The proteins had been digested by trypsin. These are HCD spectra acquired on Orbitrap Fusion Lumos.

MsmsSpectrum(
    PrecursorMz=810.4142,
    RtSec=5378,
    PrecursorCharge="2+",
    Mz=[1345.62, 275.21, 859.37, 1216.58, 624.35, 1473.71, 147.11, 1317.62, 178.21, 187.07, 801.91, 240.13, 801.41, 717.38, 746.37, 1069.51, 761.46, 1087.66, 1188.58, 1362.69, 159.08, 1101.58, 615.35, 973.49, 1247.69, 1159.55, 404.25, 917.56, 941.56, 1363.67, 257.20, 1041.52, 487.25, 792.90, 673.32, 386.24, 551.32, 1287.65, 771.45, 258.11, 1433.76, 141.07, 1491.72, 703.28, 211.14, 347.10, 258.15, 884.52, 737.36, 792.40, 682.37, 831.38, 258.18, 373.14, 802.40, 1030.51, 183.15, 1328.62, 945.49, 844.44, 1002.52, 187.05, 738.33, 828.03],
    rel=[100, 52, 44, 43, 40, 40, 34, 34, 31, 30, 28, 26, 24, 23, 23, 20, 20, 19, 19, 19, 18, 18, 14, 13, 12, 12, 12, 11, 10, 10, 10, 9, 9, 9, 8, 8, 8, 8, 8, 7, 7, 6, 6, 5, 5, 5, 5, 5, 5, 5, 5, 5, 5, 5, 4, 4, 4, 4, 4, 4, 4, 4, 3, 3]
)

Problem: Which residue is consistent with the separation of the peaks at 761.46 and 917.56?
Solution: The observed gap, 156.10, agrees with the residue mass of arginine (R), 156.10.

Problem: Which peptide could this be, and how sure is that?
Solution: {"GEADC(cam)GLRPLFEKK": "firm"}

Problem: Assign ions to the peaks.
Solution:
mz,ion
147.11,y(1)
275.21,y(2)
404.25,y(3)
551.32,y(4)
761.46,y(6)
917.56,y(7)
1087.66,y(9)
1247.69,y(10)
624.35,y(10)^2
1433.76,y(12)
717.38,y(12)^2
187.07,b(2)
258.11,b(3)
373.14,b(4)
703.28,b(7)
859.37,b(8)
1069.51,b(10)
1216.58,b(11)
1345.62,b(12)
673.32,b(12)^2
1473.71,b(13)
737.36,b(13)^2
257.20,y(2)-H2O
258.18,y(2)-NH3
386.24,y(3)-H2O
615.35,y(10)-H2O^2
159.08,a(2)
831.38,a(8)
1041.52,a(10)
1188.58,a(11)
1317.62,a(12)
801.41,prec-H2O^2
183.15,PL-CO internal
211.14,PL internal
240.13,EK-H2O internal
258.15,EK internal
347.10,ADC(cam) internal
487.25,PLFE internal
801.91,prec-H2O^2 iso1